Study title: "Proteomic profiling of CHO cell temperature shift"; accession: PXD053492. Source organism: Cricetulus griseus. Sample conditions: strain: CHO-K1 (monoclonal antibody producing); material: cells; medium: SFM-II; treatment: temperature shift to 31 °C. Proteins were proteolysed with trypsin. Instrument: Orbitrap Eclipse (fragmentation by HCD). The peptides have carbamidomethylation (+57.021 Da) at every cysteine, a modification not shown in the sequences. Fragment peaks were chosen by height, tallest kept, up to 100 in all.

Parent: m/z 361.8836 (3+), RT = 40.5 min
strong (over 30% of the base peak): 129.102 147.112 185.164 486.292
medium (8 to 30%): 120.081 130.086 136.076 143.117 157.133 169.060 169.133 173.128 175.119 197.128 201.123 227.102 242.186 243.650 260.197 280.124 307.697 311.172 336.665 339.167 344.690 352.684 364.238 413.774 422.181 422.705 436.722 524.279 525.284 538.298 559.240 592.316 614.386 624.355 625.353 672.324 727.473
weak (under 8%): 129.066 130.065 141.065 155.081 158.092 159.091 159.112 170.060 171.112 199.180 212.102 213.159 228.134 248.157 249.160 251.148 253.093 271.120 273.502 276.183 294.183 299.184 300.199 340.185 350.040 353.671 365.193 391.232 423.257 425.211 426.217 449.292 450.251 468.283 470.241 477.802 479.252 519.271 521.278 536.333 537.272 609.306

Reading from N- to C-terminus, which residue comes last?
Residue: lysine (K).

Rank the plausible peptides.
EGAVLKPELK
Confidence in the match: 99%
Other possibilities: none close

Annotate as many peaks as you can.
147.11: y1
260.20: y2
486.29: y4
243.65: y4^2+
614.39: y5
307.70: y5^2+
727.47: y6
364.24: y6^2+
413.77: y7^2+
276.18: y7^3+
449.29: y8^2+
477.80: y9^2+
129.10: y1-H2O
130.09: y1-NH3
242.19: y2-H2O
468.28: y4-H2O
299.18: y5-NH3^2+
169.06: b2-H2O
339.17: b4-H2O
228.13: internal GAV
340.19: internal PEL